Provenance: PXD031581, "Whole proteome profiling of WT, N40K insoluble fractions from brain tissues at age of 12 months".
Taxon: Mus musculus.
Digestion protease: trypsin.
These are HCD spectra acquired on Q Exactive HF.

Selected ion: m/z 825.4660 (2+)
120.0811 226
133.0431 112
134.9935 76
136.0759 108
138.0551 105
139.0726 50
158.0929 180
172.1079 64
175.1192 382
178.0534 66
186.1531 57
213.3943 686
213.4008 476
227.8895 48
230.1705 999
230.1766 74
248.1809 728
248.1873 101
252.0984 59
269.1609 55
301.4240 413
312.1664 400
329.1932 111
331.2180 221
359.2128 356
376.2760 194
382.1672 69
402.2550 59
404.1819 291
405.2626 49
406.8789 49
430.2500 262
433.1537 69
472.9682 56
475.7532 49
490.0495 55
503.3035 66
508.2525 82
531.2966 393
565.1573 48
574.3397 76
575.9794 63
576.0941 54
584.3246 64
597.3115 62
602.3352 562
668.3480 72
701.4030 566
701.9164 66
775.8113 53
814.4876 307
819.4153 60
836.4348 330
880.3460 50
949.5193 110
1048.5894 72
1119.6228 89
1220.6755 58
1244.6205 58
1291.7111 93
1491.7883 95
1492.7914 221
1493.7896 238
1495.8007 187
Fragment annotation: 175.12: y1+, 329.19: y3+, 597.31: y6+, 668.35: y7+, 836.43: y9+, 949.52: y10+, 1048.59: y11+, 1119.62: y12+, 1220.68: y13+, 1291.71: y14+, 359.21: b1+, 430.25: b2+, 531.30: b3+, 602.34: b4+, 701.40: b5+, 814.49: b6+, 158.09: y1-NH3+, 312.17: y3-NH3+, 819.42: y9-NH3+, 584.32: b4-H2O+, 331.22: a1+, 402.26: a2+, 503.30: a3+, 574.34: a4+, 508.25: int(PAAGPN), 230.17: whole tag
Proposed sequence: [TMT6plex]-EATAVLPAAGPNPGR
Probability correct: 99%
Mods: a TMT 6/10/11-plex tag on the N-terminus; Formula: C69[13C]4H121N20[15N]O22; Calculated monoisotopic mass: 1648.9100 Da; Error: +4.5 ppm; Explained intensity: 52%; Neutral mass: 1648.917 Da; Order not fixed by the main ion series: P7-A8, G10-N12, P13-G14